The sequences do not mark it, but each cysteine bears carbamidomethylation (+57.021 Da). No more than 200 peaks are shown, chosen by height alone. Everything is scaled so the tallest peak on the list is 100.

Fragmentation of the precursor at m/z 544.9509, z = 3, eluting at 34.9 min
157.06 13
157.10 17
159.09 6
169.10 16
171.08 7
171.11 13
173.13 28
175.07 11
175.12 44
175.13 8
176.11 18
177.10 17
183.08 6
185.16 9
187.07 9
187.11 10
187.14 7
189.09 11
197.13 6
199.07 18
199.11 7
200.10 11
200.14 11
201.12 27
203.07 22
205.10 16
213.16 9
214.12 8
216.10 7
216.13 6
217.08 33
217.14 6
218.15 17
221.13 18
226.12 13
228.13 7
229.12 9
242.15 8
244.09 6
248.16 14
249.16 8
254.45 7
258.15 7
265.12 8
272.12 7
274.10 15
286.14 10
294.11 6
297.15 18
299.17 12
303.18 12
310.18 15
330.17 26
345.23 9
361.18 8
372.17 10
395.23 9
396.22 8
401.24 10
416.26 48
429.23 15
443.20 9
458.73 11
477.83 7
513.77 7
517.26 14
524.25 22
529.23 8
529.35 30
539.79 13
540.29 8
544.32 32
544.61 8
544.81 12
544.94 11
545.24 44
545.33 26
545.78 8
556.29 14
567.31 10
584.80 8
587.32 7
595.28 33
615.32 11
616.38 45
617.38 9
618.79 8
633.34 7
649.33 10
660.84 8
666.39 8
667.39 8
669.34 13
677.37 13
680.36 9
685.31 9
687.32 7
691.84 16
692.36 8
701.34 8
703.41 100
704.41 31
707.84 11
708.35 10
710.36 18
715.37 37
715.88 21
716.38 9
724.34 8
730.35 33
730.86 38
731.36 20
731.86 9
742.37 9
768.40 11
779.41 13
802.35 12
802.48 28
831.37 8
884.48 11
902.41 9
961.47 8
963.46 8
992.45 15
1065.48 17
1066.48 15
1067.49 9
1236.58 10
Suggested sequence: TDLVGESEVSSLIQR - very high, 99%
Monoisotopic mass: 1631.8366 Da; Matched intensity: 26%; Bonds covered: 10 of 14; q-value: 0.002; Precursor neutral mass: 1631.831 Da
Marked peaks: 175.12: y1; 189.09: a2; 199.07: b2-H2O; 217.08: b2; 274.10: internal GES; 286.14: internal VGE; 303.18: y2; 330.17: b3; 401.24: a4; 416.26: y3; 429.23: b4; 529.35: y4; 616.38: y5; 617.38: y5 isotope; 703.41: y6; 704.41: y6 isotope; 802.48: y7; 831.37: b8

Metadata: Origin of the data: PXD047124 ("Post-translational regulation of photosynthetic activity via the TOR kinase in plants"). Material from Nicotiana benthamiana was analysed. Recorded for this sample: material: leaf. The protein sample was treated with trypsin for digestion. MS instrument: Q Exactive | fragmentation: HCD.